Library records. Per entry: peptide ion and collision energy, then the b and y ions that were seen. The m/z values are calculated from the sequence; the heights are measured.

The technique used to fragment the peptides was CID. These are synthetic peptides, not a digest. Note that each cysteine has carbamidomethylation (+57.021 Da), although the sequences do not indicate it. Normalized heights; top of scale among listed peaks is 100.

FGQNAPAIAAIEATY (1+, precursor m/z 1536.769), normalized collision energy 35
518.2358 / 5.0% = b5 | 596.2926 / 2.0% = y5 | 615.2885 / 1.0% = b6 | 667.3297 / 2.0% = y6 |
686.3256 / 6.0% = b7 | 738.3668 / 4.0% = y7 | 799.4097 / 26.0% = b8 | 851.4509 / 8.0% = y8 |
870.4468 / 27.0% = b9 | 922.4880 / 5.0% = y9 | 941.4839 / 34.0% = b10 | 1019.5408 / 59.0% = y10 |
1054.5680 / 77.0% = b11 | 1090.5779 / 7.0% = y11 | 1183.6106 / 60.0% = b12 | 1204.6208 / 3.0% = y12 |
1254.6477 / 82.0% = b13 | 1332.6794 / 4.0% = y13 | 1355.6954 / 100.0% = b14 | 1389.7009 / 2.0% = y14

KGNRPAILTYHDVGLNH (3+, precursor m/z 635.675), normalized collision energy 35
270.1197 / 5.0% = y2 | 369.2245 / 5.0% = b7(2+) | 383.2037 / 1.0% = y3 | 396.1934 / 13.0% = y7(2+) |
425.7665 / 9.0% = b8(2+) | 440.2252 / 8.0% = y4 | 456.2677 / 4.0% = b4 | 476.2903 / 8.0% = b9(2+) |
477.7250 / 7.0% = y8(2+) | 528.2489 / 7.0% = y9(2+) | 539.2936 / 17.0% = y5 | 557.8220 / 11.0% = b10(2+) |
584.7909 / 6.0% = y10(2+) | 624.3576 / 62.0% = b6 | 626.3515 / 27.0% = b11(2+) | 641.3329 / 1.0% = y11(2+) |
654.3206 / 17.0% = y6 | 676.8515 / 1.0% = y12(2+) | 683.8649 / 43.0% = b12(2+) | 725.3779 / 6.0% = y13(2+) |
733.3992 / 13.0% = b13(2+) | 737.4417 / 8.0% = b7 | 761.9099 / 12.0% = b14(2+) | 791.3795 / 19.0% = y7 |
818.4519 / 30.0% = b15(2+) | 850.5258 / 9.0% = b8 | 860.4499 / 1.0% = y15(2+) | 875.4734 / 100.0% = b16(2+) |
888.9606 / 7.0% = y16(2+) | 951.5734 / 4.0% = b9 | 954.4428 / 6.0% = y8 | 1055.4905 / 5.0% = y9 |
1114.6367 / 10.0% = b10 | 1168.5746 / 1.0% = y10

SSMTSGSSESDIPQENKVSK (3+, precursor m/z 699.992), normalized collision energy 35
288.1792 / 4.0% = y5(2+) | 306.1118 / 1.0% = b3 | 407.1595 / 7.0% = b4 | 465.2562 / 12.0% = y8(2+) |
494.1915 / 3.0% = b5 | 521.7982 / 12.0% = y9(2+) | 551.2130 / 2.0% = b6 | 579.3117 / 1.0% = y10(2+) |
622.8277 / 3.0% = y11(2+) | 638.2450 / 15.0% = b7 | 730.8650 / 12.0% = y13(2+) | 774.3810 / 17.0% = y14(2+) |
802.8917 / 72.0% = y15(2+) | 846.4078 / 81.0% = y16(2+) | 896.9316 / 100.0% = y17(2+) | 929.5051 / 4.0% = y8 |
962.4518 / 38.0% = y18(2+) | 1042.5891 / 1.0% = y9 | 1056.3787 / 1.0% = b11 | 1169.4626 / 2.0% = b12

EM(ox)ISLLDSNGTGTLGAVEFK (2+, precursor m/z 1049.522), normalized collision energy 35
294.1812 / 2.0% = y2 | 390.1693 / 5.0% = b3 | 423.2238 / 34.0% = y3 | 477.2014 / 4.0% = b4 |
522.2922 / 30.0% = y4 | 590.2854 / 10.0% = b5 | 593.3293 / 11.0% = y5 | 640.8277 / 5.0% = y13(2+) |
650.3508 / 66.0% = y6 | 703.3695 / 20.0% = b6 | 754.8832 / 4.0% = y15(2+) | 763.4349 / 27.0% = y7 |
811.4252 / 3.0% = y16(2+) | 818.3964 / 21.0% = b7 | 854.9412 / 7.0% = y17(2+) | 864.4825 / 14.0% = y8 |
905.4285 / 10.0% = b8 | 911.4833 / 26.0% = y18(2+) | 921.5040 / 49.0% = y9 | 985.0010 / 7.0% = y19(2+) |
1019.4714 / 24.0% = b9 | 1022.5517 / 43.0% = y10 | 1076.4928 / 5.0% = b10 | 1079.5731 / 72.0% = y11 |
1177.5405 / 10.0% = b11 | 1193.6161 / 39.0% = y12 | 1234.5620 / 4.0% = b12 | 1280.6481 / 76.0% = y13 |
1335.6096 / 5.0% = b13 | 1395.6750 / 100.0% = y14 | 1448.6937 / 15.0% = b14 | 1505.7152 / 4.0% = b15 |
1508.7592 / 57.0% = y15 | 1576.7523 / 9.0% = b16 | 1621.8431 / 17.0% = y16 | 1675.8207 / 24.0% = b17 |
1708.8752 / 23.0% = y17 | 1804.8633 / 14.0% = b18 | 1821.9592 / 5.0% = y18 | 1951.9318 / 4.0% = b19

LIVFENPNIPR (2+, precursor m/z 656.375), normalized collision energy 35
227.1754 / 16.0% = b2 | 272.1717 / 91.0% = y2 | 326.2438 / 16.0% = b3 | 385.2558 / 6.0% = y3 |
473.3122 / 7.0% = b4 | 493.7563 / 4.0% = y8(2+) | 499.2987 / 3.0% = y4 | 543.2905 / 62.0% = y9(2+) |
596.3515 / 68.0% = y5 | 599.8326 / 4.0% = y10(2+) | 602.3548 / 19.0% = b5 | 710.3944 / 50.0% = y6 |
716.3978 / 22.0% = b6 | 813.4505 / 2.0% = b7 | 839.4370 / 38.0% = y7 | 927.4935 / 5.0% = b8 |
986.5054 / 51.0% = y8 | 1040.5775 / 100.0% = b9 | 1085.5739 / 37.0% = y9 | 1137.6302 / 3.0% = b10

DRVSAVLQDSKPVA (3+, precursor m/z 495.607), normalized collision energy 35
286.1761 / 11.0% = y3 | 314.6743 / 4.0% = b6(2+) | 371.2037 / 47.0% = b3 | 372.6980 / 28.0% = y7(2+) |
414.2711 / 6.0% = y4 | 429.2400 / 24.0% = y8(2+) | 435.2456 / 34.0% = b8(2+) | 458.2358 / 3.0% = b4 |
478.7742 / 4.0% = y9(2+) | 501.3031 / 6.0% = y5 | 514.2928 / 1.0% = y10(2+) | 529.2729 / 6.0% = b5 |
536.2751 / 6.0% = b10(2+) | 600.3226 / 34.0% = b11(2+) | 616.3301 / 42.0% = y6 | 628.3413 / 42.0% = b6 |
648.8489 / 3.0% = b12(2+) | 698.3832 / 100.0% = b13(2+) | 741.4254 / 21.0% = b7 | 744.3887 / 17.0% = y7 |
857.4727 / 2.0% = y8 | 869.4839 / 2.0% = b8 | 1071.5430 / 1.0% = b10

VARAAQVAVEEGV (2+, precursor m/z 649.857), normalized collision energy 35
299.1770 / 2.8% = b6(2+) | 304.1503 / 5.6% = y3 | 327.2139 / 2.8% = b3 | 348.7112 / 1.4% = b7(2+) |
384.2298 / 4.2% = b8(2+) | 398.2510 / 5.6% = b4 | 433.1929 / 25.3% = y4 | 433.7640 / 12.7% = b9(2+) |
469.2881 / 8.5% = b5 | 498.2853 / 19.7% = b10(2+) | 532.2613 / 25.3% = y5 | 562.8066 / 40.8% = b11(2+) |
564.8040 / 4.2% = y11(2+) | 591.3173 / 49.3% = b12(2+) | 597.3467 / 19.7% = b6 | 600.3226 / 8.5% = y12(2+) |
603.2985 / 23.9% = y6 | 696.4152 / 35.2% = b7 | 702.3668 / 8.5% = y7 | 767.4523 / 38.0% = b8 |
830.4254 / 4.2% = y8 | 866.5207 / 100.0% = b9 | 972.4996 / 4.2% = y10 | 995.5632 / 31.0% = b10 |
1124.6058 / 4.2% = b11

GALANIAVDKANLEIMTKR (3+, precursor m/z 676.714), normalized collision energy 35
242.1499 / 4.0% = b3 | 268.1547 / 1.0% = y4(2+) | 313.1870 / 3.0% = b4 | 324.6967 / 3.0% = y5(2+) |
404.2616 / 3.0% = y3 | 427.2299 / 2.0% = b5 | 445.7600 / 2.0% = y7(2+) | 477.2744 / 1.0% = b10(2+) |
502.7815 / 2.0% = y8(2+) | 512.7929 / 2.0% = b11(2+) | 535.3021 / 8.0% = y4 | 538.3000 / 2.0% = y9(2+) |
540.3140 / 6.0% = b6 | 569.8144 / 2.0% = b12(2+) | 602.3475 / 11.0% = y10(2+) | 611.3511 / 2.0% = b7 |
626.3564 / 2.0% = b13(2+) | 648.3862 / 9.0% = y5 | 659.8610 / 6.0% = y11(2+) | 690.8777 / 2.0% = b14(2+) |
709.3952 / 20.0% = y12(2+) | 710.4196 / 7.0% = b8 | 744.9138 / 100.0% = y13(2+) | 747.4197 / 2.0% = b15(2+) |
777.4287 / 11.0% = y6 | 801.4558 / 32.0% = y14(2+) | 825.4465 / 2.0% = b9 | 858.4773 / 71.0% = y15(2+) |
890.5128 / 3.0% = y7 | 893.9958 / 53.0% = y16(2+) | 950.5378 / 11.0% = y17(2+) | 1004.5557 / 2.0% = y8 |
1075.5929 / 2.0% = y9 | 1138.6215 / 1.0% = b12